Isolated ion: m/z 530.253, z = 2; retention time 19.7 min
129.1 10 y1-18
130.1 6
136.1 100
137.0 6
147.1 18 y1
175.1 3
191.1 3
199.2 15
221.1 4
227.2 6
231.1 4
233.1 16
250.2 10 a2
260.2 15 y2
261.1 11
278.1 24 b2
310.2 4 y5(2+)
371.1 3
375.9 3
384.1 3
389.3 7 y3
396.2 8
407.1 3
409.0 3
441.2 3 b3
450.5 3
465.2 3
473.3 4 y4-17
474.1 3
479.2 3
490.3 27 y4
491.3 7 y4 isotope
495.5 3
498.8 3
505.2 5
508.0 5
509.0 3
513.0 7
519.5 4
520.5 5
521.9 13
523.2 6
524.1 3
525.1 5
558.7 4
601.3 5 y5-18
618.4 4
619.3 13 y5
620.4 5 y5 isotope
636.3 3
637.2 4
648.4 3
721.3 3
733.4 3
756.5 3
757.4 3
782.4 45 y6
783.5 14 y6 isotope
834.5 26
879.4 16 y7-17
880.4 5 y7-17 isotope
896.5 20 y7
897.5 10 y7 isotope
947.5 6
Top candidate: YNYETEIK
Posterior probability: 99%
Mods: none | Formula: C48H70N10O17 | Calculated mass: 1058.4920 Da | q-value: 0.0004 | Order not fixed by the main ion series: none

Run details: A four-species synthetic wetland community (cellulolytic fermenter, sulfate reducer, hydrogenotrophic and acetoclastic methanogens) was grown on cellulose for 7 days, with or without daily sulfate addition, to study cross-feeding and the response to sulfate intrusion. Conditions of this sample: organism: Ruminiclostridium cellulolyticum + Desulfovibrio vulgaris + Methanospirillum hungatei + Methanosaeta concilii; strain: H10 + Hildenborough + JF-1 + GP6; material: cells (quad-culture cell pellet); medium: modified VM medium with 10 g/L cellulose. Digestion of the proteins employed trypsin. The peptide ions were fragmented by HCD; the mass spectrometer was LTQ Orbitrap Elite. Expect fragment mass errors of up to 0.5 m/z.